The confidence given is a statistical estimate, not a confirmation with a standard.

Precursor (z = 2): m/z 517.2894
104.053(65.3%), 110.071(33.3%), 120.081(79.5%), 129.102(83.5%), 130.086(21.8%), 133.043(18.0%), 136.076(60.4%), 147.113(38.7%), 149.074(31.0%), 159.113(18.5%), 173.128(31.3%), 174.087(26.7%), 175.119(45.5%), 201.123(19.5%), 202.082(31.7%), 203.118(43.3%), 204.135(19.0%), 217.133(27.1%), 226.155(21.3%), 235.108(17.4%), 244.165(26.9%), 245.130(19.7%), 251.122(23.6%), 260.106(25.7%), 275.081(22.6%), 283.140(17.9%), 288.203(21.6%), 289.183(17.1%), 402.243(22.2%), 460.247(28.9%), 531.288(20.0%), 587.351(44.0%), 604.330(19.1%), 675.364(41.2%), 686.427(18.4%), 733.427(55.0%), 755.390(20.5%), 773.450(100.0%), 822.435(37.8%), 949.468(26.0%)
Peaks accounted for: y1-18 = 129.102 | immonium M = 104.053 | y7 = 733.427 | y1 = 147.113 | b2 = 202.082 | a2 = 174.087 | y1-17 = 130.086 | y2-17 = 201.123 | b3-18 = 283.140 | y3 = 289.183
Peptide candidates:
  NSVSLMLAAK: 90%
Calculated monoisotopic mass: 1032.5638 Da; Error: +0.5 ppm; Intensity explained: 28%; Bonds covered: 4 of 9; Source protein: Coatomer subunit beta (DPMN_050297, A0A9D4HM55); Observed mass: 1032.564 Da; Order taken from the database: N1-S2, S4-L7

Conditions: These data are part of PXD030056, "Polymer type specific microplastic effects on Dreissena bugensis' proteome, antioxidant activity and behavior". Sample: Dreissena rostriformis bugensis. Sample details: material: digestive gland. The sample was digested using trypsin. Measured on Q Exactive HF-X.